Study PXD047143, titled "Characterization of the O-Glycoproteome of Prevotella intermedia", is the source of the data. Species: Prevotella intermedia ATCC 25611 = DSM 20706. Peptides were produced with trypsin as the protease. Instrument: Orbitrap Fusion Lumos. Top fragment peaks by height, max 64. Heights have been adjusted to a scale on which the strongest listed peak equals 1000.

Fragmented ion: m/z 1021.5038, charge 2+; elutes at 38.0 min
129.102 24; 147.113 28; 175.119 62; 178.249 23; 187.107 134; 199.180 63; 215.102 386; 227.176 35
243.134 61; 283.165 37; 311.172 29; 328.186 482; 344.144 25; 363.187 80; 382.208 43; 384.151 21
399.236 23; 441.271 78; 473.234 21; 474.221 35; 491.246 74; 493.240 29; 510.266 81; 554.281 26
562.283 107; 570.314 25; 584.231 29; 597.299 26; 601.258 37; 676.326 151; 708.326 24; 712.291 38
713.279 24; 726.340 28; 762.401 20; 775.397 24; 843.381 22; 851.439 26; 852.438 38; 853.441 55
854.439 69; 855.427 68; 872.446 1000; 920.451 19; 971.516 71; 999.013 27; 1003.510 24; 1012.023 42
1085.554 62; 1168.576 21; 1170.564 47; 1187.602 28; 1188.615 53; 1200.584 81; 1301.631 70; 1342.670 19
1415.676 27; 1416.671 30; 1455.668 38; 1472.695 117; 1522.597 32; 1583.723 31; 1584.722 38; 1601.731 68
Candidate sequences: {"DVLIEGNTDNVPVNAQSEK": "very strong"}
Backbone bonds with an ion: 16 of 18 | Observed mass: 2040.993 Da | Specificity: one end was not made by the enzyme
Peak identities:
129.10 → y1-H2O
147.11 → y1
187.11 → a2
199.18 → int(LI-CO)
215.10 → b2
227.18 → int(LI)
243.13 → int(IE)
311.17 → int(NVP)
328.19 → b3
363.19 → y3
382.21 → int(PVNA)
441.27 → b4
473.23 → y4-H2O
474.22 → y4-NH3
491.25 → y4
510.27 → int(PVNAQ)
562.28 → y5
570.31 → b5
597.30 → int(PVNAQS)
676.33 → y6
775.40 → y7
854.44 → y8-H2O
855.43 → y8-NH3
872.45 → y8
971.52 → y9
1085.55 → y10
1170.56 → b11
1200.58 → y11
1301.63 → y12
1415.68 → y13
1416.67 → y13 isotope
1455.67 → y14-NH3
1472.70 → y14
1583.72 → y15-H2O
1584.72 → y15-NH3
1601.73 → y15